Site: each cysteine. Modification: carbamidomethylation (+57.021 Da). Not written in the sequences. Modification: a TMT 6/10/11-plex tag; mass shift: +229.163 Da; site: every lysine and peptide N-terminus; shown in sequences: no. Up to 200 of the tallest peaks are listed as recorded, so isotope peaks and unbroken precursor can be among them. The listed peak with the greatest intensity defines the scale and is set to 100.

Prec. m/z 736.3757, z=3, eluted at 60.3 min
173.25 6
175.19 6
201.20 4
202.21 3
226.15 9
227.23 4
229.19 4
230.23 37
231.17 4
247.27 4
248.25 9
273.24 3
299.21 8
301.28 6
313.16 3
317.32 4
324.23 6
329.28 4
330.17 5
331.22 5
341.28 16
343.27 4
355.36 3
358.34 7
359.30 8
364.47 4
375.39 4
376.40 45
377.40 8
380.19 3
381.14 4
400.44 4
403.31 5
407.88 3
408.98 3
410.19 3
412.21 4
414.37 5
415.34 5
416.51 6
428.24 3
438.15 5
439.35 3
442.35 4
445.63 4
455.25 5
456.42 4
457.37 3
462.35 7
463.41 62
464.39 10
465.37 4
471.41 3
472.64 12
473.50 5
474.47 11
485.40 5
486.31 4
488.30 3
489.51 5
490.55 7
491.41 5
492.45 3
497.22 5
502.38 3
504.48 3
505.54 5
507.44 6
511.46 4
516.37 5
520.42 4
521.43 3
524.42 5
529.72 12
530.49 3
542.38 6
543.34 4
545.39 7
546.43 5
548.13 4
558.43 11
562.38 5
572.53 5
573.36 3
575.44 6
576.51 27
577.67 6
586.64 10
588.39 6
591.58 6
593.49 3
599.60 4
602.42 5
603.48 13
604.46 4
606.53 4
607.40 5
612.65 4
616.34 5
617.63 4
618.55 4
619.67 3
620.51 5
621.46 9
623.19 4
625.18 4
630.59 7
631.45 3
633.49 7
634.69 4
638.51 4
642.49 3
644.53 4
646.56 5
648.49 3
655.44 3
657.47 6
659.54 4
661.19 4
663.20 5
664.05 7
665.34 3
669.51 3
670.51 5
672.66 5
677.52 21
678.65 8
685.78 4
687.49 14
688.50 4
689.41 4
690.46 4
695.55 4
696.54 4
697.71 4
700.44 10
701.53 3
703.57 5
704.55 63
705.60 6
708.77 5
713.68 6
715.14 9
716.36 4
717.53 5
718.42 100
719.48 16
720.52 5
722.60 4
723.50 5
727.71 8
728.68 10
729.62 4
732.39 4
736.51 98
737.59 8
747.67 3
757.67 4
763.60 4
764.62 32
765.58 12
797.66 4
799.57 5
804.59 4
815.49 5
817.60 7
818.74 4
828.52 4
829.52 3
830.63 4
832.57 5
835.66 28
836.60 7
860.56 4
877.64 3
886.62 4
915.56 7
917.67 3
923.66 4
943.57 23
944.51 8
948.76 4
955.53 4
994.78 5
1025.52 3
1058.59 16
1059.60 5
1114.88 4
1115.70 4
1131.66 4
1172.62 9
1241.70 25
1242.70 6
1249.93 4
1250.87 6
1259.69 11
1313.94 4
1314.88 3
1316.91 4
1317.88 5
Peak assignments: b1 (359.30) | y1 (376.40) | y1 iso1 (377.40) | y2 (463.41) | y2 iso1 (464.39) | b2 (474.47) | b8(2+) or y3-H2O (558.43) | y3 (576.51) | y3 iso1 (577.67) | b3 (603.48) | b3 iso1 (604.46) | b10-H2O(2+) (621.46) | y4 (677.52) | y4 iso1 (678.65) | b4-H2O (700.44) | b4-H2O iso1 (701.53) | b4 (718.42) | b4 iso1 (719.48) | y5 (764.62) | y5 iso1 (765.58) | b5 (815.49) | y6 (835.66) | y6 iso1 (836.60) | b6 (943.57) | b6 iso1 (944.51) | y7 (948.76) | b7 (1058.59) | b7 iso1 (1059.60) | b9 (1172.62) | b10-H2O (1241.70) | b10-H2O iso1 (1242.70) | b10 (1259.69)
Top hit: EDEDPQDGGSLASTLSK
Assignment confidence: 99%
Also possible: none found
Modified residues: only the fixed ones | Chemical formula: C86[13C]8H153N21[15N]2O37 | Calculated monoisotopic mass: 2206.1007 Da | Mass error: +2.1 ppm | Intensity explained: 36% | Backbone bonds with an ion: 15 of 16 | Species: Homo sapiens | Precursor neutral mass: 2206.105 Da | Residues the ladder does not order: none

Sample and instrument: The origin of the sample is Homo sapiens. Proteins were cut into peptides with trypsin. Instrument: Orbitrap Fusion, HCD. Fragment masses are of low resolution, good to about 0.5 m/z.